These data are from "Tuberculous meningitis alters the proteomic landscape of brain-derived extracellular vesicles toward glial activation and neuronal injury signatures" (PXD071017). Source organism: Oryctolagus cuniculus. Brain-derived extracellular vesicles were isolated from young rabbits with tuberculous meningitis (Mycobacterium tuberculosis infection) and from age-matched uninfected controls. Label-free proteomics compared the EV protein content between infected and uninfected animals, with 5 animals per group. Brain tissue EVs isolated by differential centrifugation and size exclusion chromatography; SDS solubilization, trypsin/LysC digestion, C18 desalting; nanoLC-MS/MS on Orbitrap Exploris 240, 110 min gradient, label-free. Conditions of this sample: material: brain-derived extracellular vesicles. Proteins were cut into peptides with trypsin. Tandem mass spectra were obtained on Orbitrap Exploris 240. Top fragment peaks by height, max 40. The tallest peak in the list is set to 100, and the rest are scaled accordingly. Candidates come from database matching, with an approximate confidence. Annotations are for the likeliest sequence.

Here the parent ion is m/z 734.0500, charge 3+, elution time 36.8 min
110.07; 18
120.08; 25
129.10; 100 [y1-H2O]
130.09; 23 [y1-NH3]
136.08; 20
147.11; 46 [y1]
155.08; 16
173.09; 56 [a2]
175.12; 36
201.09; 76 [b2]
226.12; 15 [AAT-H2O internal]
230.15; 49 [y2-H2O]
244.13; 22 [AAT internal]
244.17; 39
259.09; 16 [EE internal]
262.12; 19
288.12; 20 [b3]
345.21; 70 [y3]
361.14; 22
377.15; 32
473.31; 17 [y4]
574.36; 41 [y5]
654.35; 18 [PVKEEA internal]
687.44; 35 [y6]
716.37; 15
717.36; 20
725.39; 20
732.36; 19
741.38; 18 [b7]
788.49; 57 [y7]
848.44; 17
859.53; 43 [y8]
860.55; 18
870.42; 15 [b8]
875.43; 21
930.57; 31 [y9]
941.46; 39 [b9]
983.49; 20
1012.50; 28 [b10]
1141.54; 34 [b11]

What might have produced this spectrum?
{"AESPVKEEAAEEAATITKPTK": 0.99}

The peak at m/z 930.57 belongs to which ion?
Peak m/z 930.57 -> y9: the last 9 residues (AATITKPTK), charge 1+.